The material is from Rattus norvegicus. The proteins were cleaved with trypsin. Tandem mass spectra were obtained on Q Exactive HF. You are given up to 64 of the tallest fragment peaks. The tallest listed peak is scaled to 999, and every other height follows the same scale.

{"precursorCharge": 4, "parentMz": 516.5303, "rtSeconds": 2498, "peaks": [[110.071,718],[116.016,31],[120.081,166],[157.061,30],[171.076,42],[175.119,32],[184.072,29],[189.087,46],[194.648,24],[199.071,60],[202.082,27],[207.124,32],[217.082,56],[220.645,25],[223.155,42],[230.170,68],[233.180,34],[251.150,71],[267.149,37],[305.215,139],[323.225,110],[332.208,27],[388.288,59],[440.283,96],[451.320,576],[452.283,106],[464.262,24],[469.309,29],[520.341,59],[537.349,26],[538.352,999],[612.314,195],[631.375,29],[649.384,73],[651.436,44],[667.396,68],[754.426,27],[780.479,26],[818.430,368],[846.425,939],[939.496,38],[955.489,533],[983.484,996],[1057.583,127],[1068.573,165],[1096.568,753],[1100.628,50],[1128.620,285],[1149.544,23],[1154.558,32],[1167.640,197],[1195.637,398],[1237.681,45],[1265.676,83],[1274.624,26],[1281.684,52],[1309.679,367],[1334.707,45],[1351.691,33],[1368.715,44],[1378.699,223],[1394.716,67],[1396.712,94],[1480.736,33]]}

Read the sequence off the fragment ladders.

The precursor has m/z 516.5303 and charge 4+, which gives a neutral mass of 2062.092 Da.

We read the y series from the C-terminus, starting from water plus a proton (19.018):
y1 451.320: +432.302 = K(+304.21)
y2 538.352: +87.032 = S
y3 667.396: +129.044 = E
y4 754.426: +87.030 = S
Step from the last y ion to MH+: 1308.67 = a gap, not read here

b ions read from the N-terminal end; the starting point is a proton (1.007):
b1 452.283: +451.276 = F with the terminal +304.21
b2 612.314: +160.031 = C(+57.02)
b4 846.425: +234.111 = tentatively A + Y, or F + S, or H + P, order unknown
b5 983.484: +137.059 = H
b6 1096.568: +113.084 = L/I
b7 1195.637: +99.069 = V
b8 1309.679: +114.042 = N
b9 1396.712: +87.033 = S
Remainder from the last b ion to MH+ minus water: 648.38 = a gap, not read here

Together the steps give [TMTpro]-FC[Carbamidomethyl][234.111 Da]HLVNSESK[TMTpro], with each open stretch written as its mass. I and L are not distinguished.

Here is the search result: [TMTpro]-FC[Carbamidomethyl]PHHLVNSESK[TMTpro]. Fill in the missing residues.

- PH: calculated 234.112, observed 234.111
The peptide's calculated mass is 2062.092 Da.

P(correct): 0.99
Matched peaks:
y2 538.35
b5 983.48
b4 846.43
b6 1096.57
imm(H) 110.07
y1 451.32
a5 955.49
b7 1195.64
a4 818.43
b8 1309.68
b9-H2O 1378.70
a7 1167.64
b2 612.31
imm(F) 120.08
a6 1068.57
cleaved tag 305.22
b1 452.28
b9 1396.71
y3-H2O 649.38
internal HL 251.15
y3 667.40
internal SE-H2O 199.07
y2-H2O 520.34
internal SE 217.08
a8 1281.68
internal SE-CO 189.09
a9 1368.72
internal HL-CO 223.16
internal NS-H2O 184.07
internal NS 202.08
y4 754.43
internal HLVN 464.26